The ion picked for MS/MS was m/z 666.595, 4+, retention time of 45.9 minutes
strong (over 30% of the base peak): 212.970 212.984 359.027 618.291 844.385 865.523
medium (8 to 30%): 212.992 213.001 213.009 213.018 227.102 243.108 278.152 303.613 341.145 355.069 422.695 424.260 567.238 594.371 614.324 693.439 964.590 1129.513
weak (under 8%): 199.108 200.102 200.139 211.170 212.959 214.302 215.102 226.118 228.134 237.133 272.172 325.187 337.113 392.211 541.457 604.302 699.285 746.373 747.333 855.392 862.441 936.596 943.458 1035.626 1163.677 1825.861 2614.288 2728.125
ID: VLRPQVTAVAQQNQGEVPEPQDMK isolated at M+1
Assignment confidence: 0.85
Runners-up: another sequence or form (prob. 0.15)
Bond coverage: 12 of 23 | Observed mass: 2662.351 Da (M+1 peak) | Order not fixed by the main ion series: V1-Q5, T7-A8, Q12-Q14, G15-E16, P20-D22, M23-K24
Peaks accounted for: 844.39: y7; 618.29: y5; 865.52: b8; 964.59: b9; 693.44: b6; 567.24: int. PEPQD; 243.11: int. QN; 422.70: y7^2; 341.15: int. PQD; 227.10: int. PE; 594.37: b5; 424.26: b8-H2O^2; 1129.51: y10; 278.15: y2; 1163.68: b11; 199.11: int. PE-CO; 200.10: int. AQ; 1035.63: b10; 228.13: int. QV; 943.46: y8; 747.33: y6; 936.60: a9; 200.14: int. QV-CO; 226.12: int. PQ; 325.19: int. PQV

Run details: Organism(s): Homo sapiens. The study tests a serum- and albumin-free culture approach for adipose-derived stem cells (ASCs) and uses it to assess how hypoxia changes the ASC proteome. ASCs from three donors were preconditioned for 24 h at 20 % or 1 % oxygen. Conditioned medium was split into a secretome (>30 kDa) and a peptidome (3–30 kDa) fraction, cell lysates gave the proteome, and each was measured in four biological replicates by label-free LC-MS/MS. Sample details: strain: primary adipose-derived stem cells; medium: StemPro E8 serum- and albumin-free medium; time: 24 h preconditioning; method: nanoUPLC C18 reversed phase, Q Exactive Plus, positive mode, label-free. Proteins were proteolysed with trypsin. Fragmentation mode: HCD.